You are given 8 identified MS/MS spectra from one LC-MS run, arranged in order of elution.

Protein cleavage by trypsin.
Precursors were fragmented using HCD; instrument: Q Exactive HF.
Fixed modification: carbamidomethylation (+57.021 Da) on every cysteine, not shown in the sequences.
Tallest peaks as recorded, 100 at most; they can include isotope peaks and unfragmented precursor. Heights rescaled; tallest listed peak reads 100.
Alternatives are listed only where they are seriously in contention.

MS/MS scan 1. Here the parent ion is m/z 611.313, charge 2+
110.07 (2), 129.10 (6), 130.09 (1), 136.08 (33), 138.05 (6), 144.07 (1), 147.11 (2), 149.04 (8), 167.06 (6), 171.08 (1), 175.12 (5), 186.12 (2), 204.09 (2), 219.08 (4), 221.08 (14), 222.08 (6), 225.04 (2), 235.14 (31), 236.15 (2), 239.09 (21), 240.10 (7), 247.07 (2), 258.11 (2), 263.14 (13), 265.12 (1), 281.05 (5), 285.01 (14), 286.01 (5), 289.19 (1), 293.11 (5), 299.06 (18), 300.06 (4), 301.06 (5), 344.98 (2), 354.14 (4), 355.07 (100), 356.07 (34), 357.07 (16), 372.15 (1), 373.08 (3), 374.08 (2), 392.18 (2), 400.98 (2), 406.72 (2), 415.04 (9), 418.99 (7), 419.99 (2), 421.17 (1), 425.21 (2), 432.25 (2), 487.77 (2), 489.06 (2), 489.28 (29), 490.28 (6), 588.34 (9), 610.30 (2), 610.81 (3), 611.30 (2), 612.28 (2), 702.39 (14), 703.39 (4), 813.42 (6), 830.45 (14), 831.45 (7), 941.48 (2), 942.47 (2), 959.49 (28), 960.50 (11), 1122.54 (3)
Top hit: VYEQNVGGTVR
Chance of being right: 99%
Assignments:
m/z 175.12: y1
m/z 432.25: y4
m/z 489.28: y5
m/z 588.34: y6
m/z 702.39: y7
m/z 830.45: y8
m/z 959.49: y9
m/z 1122.54: y10
m/z 263.14: b2
m/z 392.18: b3
m/z 813.42: y8-NH3
m/z 406.72: y8-H2O^2
m/z 941.48: y9-H2O
m/z 942.47: y9-NH3
m/z 235.14: a2
m/z 240.10: int. EQ-H2O
m/z 258.11: int. EQ
m/z 265.12: int. YE-CO
m/z 293.11: int. YE
m/z 354.14: int. EQN-H2O
m/z 372.15: int. EQN
m/z 421.17: int. YEQ
m/z 136.08: Y immonium
m/z 236.15: a2 13C
m/z 490.28: y5 13C
m/z 703.39: y7 13C
m/z 831.45: y8 13C
m/z 960.50: y9 13C

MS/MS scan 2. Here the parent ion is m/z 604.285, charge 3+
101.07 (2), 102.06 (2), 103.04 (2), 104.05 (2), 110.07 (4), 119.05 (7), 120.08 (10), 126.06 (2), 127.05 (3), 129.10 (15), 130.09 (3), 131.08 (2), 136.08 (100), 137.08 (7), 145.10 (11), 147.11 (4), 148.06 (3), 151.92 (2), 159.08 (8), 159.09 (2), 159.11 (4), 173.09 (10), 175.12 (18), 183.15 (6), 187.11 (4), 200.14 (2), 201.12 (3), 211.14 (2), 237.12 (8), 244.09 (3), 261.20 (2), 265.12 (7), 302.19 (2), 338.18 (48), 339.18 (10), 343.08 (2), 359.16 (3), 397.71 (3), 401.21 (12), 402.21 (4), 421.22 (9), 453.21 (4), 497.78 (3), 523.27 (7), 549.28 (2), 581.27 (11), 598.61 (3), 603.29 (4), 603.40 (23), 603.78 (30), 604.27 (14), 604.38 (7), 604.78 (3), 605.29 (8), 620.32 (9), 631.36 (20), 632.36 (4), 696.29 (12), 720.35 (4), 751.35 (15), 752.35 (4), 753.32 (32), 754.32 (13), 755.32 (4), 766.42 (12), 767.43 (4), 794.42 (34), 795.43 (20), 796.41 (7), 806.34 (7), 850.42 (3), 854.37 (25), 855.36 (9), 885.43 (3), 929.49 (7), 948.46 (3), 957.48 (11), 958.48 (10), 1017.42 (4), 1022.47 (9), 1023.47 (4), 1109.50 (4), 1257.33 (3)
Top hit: TYRPLYYTGDQDYR
Chance of being right: 99%
Assignments:
m/z 175.12: y1
m/z 338.18: y2
m/z 453.21: y3
m/z 581.27: y4
m/z 696.29: y5
m/z 753.32: y6
m/z 854.37: y7
m/z 1017.42: y8
m/z 265.12: b2
m/z 421.22: b3
m/z 631.36: b5
m/z 794.42: b6
m/z 397.71: b6^2
m/z 957.48: b7
m/z 549.28: b9-H2O^2
m/z 237.12: a2
m/z 929.49: a7
m/z 598.61: prec-NH3^3
m/z 131.08: int. TG-CO
m/z 159.08: int. TG
m/z 183.15: int. PL-CO
m/z 211.14: int. PL
m/z 244.09: int. DQ
m/z 101.07: Q immonium
m/z 136.08: Y immonium
m/z 137.08: Y immonium 13C
m/z 339.18: y2 13C
m/z 632.36: b5 13C
m/z 754.32: y6 13C
m/z 755.32: y6 13C2
m/z 795.43: b6 13C
m/z 855.36: y7 13C
m/z 958.48: b7 13C

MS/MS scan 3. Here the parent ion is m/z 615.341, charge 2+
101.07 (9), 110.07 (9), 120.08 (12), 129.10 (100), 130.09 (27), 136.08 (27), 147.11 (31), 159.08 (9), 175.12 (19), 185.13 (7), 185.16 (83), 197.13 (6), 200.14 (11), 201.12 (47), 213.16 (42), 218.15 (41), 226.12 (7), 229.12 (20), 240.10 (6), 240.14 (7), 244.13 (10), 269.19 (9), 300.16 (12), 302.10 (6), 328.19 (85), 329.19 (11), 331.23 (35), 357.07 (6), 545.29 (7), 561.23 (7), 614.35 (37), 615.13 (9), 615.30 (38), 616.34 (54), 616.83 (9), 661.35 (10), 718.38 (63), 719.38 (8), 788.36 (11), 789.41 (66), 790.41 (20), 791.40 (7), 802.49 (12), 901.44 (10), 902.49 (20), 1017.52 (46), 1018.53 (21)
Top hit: VLDIAGGTGDLAK
Chance of being right: 99%
Assignments:
m/z 147.11: y1
m/z 218.15: y2
m/z 331.23: y3
m/z 661.35: y7
m/z 718.38: y8
m/z 789.41: y9
m/z 902.49: y10
m/z 1017.52: y11
m/z 213.16: b2
m/z 328.19: b3
m/z 129.10: y1-H2O
m/z 130.09: y1-NH3
m/z 200.14: y2-H2O
m/z 201.12: y2-NH3
m/z 185.16: a2
m/z 159.08: int. GT
m/z 185.13: int. IA
m/z 229.12: int. LD
m/z 300.16: int. DIA
m/z 329.19: b3 13C
m/z 719.38: y8 13C
m/z 790.41: y9 13C

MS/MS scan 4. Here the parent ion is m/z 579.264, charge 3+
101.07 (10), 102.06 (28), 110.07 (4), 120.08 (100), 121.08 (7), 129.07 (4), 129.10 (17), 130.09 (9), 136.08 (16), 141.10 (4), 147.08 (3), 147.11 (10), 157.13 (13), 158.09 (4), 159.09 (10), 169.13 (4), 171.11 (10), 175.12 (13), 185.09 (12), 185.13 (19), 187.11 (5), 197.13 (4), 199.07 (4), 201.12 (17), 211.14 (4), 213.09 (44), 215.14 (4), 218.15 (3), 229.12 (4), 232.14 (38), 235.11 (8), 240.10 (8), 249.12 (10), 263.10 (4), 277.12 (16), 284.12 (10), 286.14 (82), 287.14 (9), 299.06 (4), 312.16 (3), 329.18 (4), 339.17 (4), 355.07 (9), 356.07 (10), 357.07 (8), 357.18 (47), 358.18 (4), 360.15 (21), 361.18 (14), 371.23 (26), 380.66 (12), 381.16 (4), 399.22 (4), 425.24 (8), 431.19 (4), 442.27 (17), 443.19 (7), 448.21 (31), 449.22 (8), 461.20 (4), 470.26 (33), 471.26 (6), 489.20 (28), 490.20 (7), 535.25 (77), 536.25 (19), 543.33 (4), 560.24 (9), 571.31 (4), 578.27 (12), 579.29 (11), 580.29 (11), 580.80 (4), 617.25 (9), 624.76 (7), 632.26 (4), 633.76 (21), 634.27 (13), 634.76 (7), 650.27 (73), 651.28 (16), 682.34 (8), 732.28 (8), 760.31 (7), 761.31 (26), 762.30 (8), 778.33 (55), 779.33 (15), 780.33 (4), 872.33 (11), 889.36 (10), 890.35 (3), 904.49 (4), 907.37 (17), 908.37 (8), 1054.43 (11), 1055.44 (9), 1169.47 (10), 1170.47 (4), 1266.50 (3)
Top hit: LGDIAPDFEQDSSEGR
Chance of being right: 99%
Assignments:
m/z 175.12: y1
m/z 232.14: y2
m/z 361.18: y3
m/z 448.21: y4
m/z 535.25: y5
m/z 650.27: y6
m/z 778.33: y7
m/z 907.37: y8
m/z 1054.43: y9
m/z 1169.47: y10
m/z 633.76: y11^2
m/z 171.11: b2
m/z 286.14: b3
m/z 399.22: b4
m/z 470.26: b5
m/z 682.34: b7
m/z 158.09: y1-NH3
m/z 431.19: y4-NH3
m/z 632.26: y6-H2O
m/z 760.31: y7-H2O
m/z 761.31: y7-NH3
m/z 380.66: y7-H2O^2
m/z 889.36: y8-H2O
m/z 624.76: y11-H2O^2
m/z 371.23: a4
m/z 442.27: a5
m/z 157.13: int. IA-CO
m/z 185.09: int. PD-CO
m/z 185.13: int. IA
m/z 201.12: int. DI-CO
m/z 213.09: int. PD
m/z 229.12: int. DI
m/z 235.11: int. DF-CO
m/z 249.12: int. FE-CO
m/z 263.10: int. DF
m/z 277.12: int. FE
m/z 284.12: int. APD
m/z 357.18: int. GDIA
m/z 360.15: int. PDF
m/z 617.25: int. PDFEQ
m/z 732.28: int. PDFEQD
m/z 101.07: Q immonium
m/z 102.06: E immonium
m/z 120.08: F immonium
m/z 121.08: F immonium 13C
m/z 287.14: b3 13C
m/z 358.18: int. GDIA 13C
m/z 381.16: y7-H2O^2 13C
m/z 449.22: y4 13C
m/z 471.26: b5 13C
m/z 536.25: y5 13C
m/z 634.27: y11^2 13C
m/z 634.76: y11^2 13C2
m/z 651.28: y6 13C
m/z 762.30: y7-NH3 13C
m/z 908.37: y8 13C
m/z 1055.44: y9 13C
m/z 1170.47: y10 13C

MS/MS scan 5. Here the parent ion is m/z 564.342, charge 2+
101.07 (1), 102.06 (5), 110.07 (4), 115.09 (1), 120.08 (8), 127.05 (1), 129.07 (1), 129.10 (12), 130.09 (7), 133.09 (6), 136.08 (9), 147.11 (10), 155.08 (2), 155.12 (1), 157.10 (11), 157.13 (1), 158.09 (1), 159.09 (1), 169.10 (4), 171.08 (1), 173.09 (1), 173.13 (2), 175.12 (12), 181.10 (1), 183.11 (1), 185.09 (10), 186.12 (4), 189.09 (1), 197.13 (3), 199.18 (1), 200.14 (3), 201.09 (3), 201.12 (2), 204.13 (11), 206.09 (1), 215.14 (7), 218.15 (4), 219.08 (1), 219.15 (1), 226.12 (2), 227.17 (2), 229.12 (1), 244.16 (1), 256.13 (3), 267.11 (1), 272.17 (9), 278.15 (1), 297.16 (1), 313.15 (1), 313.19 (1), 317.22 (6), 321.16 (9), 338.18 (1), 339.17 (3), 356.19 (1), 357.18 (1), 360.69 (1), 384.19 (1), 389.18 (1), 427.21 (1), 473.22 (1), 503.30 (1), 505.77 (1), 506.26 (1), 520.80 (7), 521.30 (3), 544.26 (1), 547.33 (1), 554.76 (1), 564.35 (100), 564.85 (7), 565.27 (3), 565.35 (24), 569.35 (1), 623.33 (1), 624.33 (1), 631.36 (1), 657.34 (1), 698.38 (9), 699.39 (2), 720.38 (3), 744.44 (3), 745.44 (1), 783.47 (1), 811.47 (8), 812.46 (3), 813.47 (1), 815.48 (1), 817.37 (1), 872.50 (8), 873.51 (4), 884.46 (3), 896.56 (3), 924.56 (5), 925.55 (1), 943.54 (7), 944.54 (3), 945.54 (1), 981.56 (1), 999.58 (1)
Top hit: RIEAVELLGK
Chance of being right: 95%
Assignments:
m/z 147.11: y1
m/z 204.13: y2
m/z 317.22: y3
m/z 569.35: b5
m/z 698.38: b6
m/z 811.47: b7
m/z 924.56: b8
m/z 129.10: y1-H2O
m/z 130.09: y1-NH3
m/z 186.12: y2-H2O
m/z 783.47: a7
m/z 896.56: a8
m/z 102.06: E immonium
m/z 699.39: b6 13C
m/z 812.46: b7 13C
m/z 813.47: b7 13C2

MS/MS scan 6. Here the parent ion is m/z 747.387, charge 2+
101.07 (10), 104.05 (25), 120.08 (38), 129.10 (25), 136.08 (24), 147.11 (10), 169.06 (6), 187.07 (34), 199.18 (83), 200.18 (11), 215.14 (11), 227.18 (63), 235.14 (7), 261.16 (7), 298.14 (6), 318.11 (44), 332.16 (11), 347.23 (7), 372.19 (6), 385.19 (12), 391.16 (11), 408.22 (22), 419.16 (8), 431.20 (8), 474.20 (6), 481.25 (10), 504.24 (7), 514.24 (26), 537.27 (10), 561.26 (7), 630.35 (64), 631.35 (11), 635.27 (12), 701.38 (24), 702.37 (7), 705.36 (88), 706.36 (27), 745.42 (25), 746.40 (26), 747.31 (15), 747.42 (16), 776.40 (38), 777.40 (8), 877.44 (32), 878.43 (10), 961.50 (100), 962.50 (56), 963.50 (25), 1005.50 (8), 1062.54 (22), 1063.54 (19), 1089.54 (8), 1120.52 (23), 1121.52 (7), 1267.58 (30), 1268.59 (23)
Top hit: IIFDQTAPAEFNK
Chance of being right: 99%
Assignments:
m/z 147.11: y1
m/z 261.16: y2
m/z 408.22: y3
m/z 537.27: y4
m/z 705.36: y6
m/z 776.40: y7
m/z 877.44: y8
m/z 1005.50: y9
m/z 1120.52: y10
m/z 1267.58: y11
m/z 227.18: b2
m/z 129.10: y1-H2O
m/z 199.18: a2
m/z 298.14: int. PAE
m/z 391.16: int. FDQ
m/z 504.24: int. IFDQ
m/z 101.07: Q immonium
m/z 120.08: F immonium
m/z 200.18: a2 13C
m/z 706.36: y6 13C
m/z 777.40: y7 13C
m/z 1121.52: y10 13C
m/z 1268.59: y11 13C

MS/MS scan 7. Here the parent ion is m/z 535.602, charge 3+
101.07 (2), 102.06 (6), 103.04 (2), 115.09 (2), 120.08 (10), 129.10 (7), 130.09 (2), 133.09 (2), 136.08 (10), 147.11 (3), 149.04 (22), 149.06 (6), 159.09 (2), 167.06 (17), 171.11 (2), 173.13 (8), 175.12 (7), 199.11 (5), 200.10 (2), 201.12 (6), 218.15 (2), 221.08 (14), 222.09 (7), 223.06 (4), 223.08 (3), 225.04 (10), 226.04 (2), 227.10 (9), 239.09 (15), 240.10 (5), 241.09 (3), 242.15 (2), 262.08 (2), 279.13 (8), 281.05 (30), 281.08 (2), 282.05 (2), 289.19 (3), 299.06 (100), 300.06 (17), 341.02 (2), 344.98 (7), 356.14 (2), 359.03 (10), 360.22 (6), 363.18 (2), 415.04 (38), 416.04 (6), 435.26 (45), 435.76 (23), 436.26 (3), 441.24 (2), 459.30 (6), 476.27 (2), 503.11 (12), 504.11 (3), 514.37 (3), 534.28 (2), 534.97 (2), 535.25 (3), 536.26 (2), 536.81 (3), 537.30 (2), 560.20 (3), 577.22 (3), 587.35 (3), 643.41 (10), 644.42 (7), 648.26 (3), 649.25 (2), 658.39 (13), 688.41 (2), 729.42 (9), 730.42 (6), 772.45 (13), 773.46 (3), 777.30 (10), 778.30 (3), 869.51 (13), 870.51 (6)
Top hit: QDDFAAEVAAQVAAAK
Chance of being right: 90%
Assignments:
m/z 147.11: y1
m/z 218.15: y2
m/z 289.19: y3
m/z 360.22: y4
m/z 459.30: y5
m/z 587.35: y6
m/z 658.39: y7
m/z 729.42: y8
m/z 577.22: b5
m/z 648.26: b6
m/z 777.30: b7
m/z 129.10: y1-H2O
m/z 130.09: y1-NH3
m/z 201.12: y2-NH3
m/z 560.20: b5-NH3
m/z 101.07: a1
m/z 102.06: E immonium
m/z 120.08: F immonium
m/z 730.42: y8 13C
m/z 778.30: b7 13C

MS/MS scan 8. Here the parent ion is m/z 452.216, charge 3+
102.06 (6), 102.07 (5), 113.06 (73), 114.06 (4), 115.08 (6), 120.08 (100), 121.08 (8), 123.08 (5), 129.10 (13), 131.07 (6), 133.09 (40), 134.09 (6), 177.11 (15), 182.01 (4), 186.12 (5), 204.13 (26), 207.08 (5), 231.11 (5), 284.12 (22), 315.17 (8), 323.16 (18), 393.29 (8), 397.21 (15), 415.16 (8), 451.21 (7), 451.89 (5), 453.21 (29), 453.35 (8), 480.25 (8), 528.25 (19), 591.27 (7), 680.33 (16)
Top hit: MPADLFAEFEGK
Chance of being right: 90%
Assignments:
m/z 204.13: y2
m/z 480.25: y4
m/z 680.33: y6
m/z 415.16: b4
m/z 528.25: b5
m/z 129.10: y1-H2O
m/z 186.12: y2-H2O
m/z 315.17: y3-H2O
m/z 591.27: y5-H2O
m/z 284.12: int. PAD
m/z 397.21: int. PADL
m/z 102.06: E immonium
m/z 120.08: F immonium
m/z 121.08: F immonium 13C